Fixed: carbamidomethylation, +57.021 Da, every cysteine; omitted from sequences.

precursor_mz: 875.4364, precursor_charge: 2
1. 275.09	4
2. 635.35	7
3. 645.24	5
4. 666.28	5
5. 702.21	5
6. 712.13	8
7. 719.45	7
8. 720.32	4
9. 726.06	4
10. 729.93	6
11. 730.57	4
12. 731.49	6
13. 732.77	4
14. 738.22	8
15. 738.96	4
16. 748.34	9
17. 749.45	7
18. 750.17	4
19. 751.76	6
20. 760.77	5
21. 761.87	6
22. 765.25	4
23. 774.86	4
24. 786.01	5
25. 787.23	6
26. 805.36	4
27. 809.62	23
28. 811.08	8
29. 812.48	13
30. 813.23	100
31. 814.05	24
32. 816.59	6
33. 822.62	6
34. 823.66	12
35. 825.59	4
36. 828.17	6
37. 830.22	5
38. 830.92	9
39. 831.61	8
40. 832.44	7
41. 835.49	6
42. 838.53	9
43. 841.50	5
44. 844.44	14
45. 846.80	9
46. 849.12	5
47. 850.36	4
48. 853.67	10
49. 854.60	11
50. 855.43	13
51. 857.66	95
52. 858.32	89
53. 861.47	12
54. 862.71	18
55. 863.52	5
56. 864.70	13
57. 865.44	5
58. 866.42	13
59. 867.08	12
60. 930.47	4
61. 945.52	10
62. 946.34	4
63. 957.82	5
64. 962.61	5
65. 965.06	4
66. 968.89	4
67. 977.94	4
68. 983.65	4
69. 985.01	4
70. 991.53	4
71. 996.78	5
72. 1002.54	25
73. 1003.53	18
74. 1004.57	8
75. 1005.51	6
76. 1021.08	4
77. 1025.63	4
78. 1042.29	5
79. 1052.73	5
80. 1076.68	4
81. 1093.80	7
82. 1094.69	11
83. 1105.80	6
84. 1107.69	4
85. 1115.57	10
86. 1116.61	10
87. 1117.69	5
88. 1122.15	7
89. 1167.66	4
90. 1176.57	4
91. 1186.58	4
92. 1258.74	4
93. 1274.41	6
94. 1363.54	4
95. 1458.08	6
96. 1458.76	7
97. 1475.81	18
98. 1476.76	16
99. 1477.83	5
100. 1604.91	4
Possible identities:
1) YLSEAALGDANADAIKQ | 0.99
Modified residues: none
Monoisotopic mass: 1748.8581 Da
Intensity explained: 17%
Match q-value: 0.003
Measured neutral mass: 1748.858 Da
Peptide ends: one end was not made by the enzyme
Stretches of unproven order: Y1-A5, D9-A10, N11-A12, D13-I15, K16-Q17
Explained peaks:
275.09	y2
635.35	b6
730.57	b7-H2O
748.34	b7
805.36	b8
812.48	y8-H2O
866.42	p-H2O^2
945.52	y9
946.34	y9 isotope
991.53	b10
1002.54	y10
1003.53	y10 isotope
1115.57	y11
1176.57	b12
1186.58	y12
1458.76	b15-NH3
1475.81	b15
1476.76	b15 isotope

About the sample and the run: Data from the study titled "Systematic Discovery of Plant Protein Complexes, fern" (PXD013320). Sample origin: Ceratopteris richardii. Sample details: run type: fraction series; material: frond extract; extract: native extract, size exclusion chromatography. The digest was prepared with trypsin. The measurements were made on Orbitrap Fusion. Fragment tolerance: 0.5 m/z.